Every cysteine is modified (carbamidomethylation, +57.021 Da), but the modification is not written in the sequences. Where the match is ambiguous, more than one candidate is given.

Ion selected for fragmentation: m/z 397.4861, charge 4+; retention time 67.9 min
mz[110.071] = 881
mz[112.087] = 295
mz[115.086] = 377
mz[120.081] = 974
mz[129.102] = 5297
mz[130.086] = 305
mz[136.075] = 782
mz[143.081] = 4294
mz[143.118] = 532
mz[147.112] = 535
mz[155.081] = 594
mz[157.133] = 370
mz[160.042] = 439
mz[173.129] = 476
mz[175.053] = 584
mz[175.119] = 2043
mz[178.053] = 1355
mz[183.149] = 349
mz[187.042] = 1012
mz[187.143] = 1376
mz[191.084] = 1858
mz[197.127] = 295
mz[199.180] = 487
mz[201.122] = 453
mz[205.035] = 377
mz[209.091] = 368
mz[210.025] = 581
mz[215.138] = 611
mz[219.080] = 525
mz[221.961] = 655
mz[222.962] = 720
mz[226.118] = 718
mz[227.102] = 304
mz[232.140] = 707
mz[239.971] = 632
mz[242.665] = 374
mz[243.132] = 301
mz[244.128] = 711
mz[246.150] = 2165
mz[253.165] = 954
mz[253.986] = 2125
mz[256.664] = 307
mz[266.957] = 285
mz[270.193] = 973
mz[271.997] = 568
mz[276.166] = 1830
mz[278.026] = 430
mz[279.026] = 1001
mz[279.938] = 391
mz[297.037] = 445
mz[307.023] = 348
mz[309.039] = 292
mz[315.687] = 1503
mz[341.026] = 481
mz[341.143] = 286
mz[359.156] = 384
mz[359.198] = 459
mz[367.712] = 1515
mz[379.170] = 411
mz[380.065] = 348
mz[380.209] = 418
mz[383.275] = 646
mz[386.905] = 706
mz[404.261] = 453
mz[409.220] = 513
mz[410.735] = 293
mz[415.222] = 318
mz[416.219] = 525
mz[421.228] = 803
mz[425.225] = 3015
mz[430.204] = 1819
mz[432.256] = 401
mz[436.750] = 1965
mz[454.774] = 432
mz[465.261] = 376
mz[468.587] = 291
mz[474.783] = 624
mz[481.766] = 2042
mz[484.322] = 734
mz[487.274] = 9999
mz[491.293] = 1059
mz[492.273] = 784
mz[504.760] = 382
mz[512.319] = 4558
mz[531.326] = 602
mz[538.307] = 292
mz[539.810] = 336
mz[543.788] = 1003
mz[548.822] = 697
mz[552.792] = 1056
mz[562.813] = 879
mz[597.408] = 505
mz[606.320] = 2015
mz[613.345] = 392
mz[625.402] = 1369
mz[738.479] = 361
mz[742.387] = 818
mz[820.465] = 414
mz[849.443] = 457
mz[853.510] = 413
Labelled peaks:
112.087 → immonium R-NH3
175.119 → y1
246.150 → y4 2+
253.165 → b2-NH3
256.664 → b4 2+
270.193 → b2
276.166 → y2
359.156 → internal DKD
359.198 → y6-NH3 2+
367.712 → y6 2+
383.275 → b3
404.261 → y3
416.219 → y7-H2O 2+
425.225 → y7 2+
481.766 → y8 2+
484.322 → a4
491.293 → y4
512.319 → b4
538.307 → y9 2+
548.822 → b9 2+
597.408 → a5
606.320 → y5
625.402 → b5
849.443 → y7
853.510 → b7
Proposed peptides:
* LRLEIIDKDSKTR: 99%
Modifications: none
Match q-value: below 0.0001
Neutral mass: 1585.915 Da
Order not shown by the fragments: L1-R2

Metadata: Species in the dataset: Homo sapiens and Mus musculus. Digestion protease: trypsin. MS instrument: Q Exactive.